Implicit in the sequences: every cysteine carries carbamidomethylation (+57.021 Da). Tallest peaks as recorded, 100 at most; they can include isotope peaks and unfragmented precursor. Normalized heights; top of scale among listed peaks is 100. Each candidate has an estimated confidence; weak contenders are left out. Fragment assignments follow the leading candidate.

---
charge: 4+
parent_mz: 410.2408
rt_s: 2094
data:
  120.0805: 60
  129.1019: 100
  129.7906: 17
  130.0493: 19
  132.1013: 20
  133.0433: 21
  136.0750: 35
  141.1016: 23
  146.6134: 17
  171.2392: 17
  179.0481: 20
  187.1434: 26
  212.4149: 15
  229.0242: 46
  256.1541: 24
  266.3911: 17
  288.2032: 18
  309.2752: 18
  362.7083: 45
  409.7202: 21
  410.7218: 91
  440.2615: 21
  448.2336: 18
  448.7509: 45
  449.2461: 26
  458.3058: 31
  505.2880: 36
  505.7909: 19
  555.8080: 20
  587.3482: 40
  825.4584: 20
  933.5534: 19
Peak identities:
ion	m/z
y6^2+	362.7083
y8^2+	448.7509
y5	587.3482
y9^2+	505.2880
y4	458.3058
b5-NH3^2+	256.1541
b4-NH3	440.2615
y10^2+	555.8080
y7	825.4584
y9^2+ isotope	505.7909
Top candidate: KRTAATLATHELRAV
Match confidence: 99%
Close rivals: none close
Mass error: -1.9 ppm
Intensity explained: 31%
Cleavages seen: 7 of 14
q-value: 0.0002
Species: Homo sapiens
Precursor neutral mass: 1636.934 Da

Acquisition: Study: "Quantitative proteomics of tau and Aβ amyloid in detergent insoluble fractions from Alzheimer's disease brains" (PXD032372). The biological material was derived from Homo sapiens. Conditions of this sample: material: frontal cortex; clinical group: Alzheimer's disease. Protease: Lys-N. The instrument was Orbitrap Eclipse, and the fragmentation method was HCD.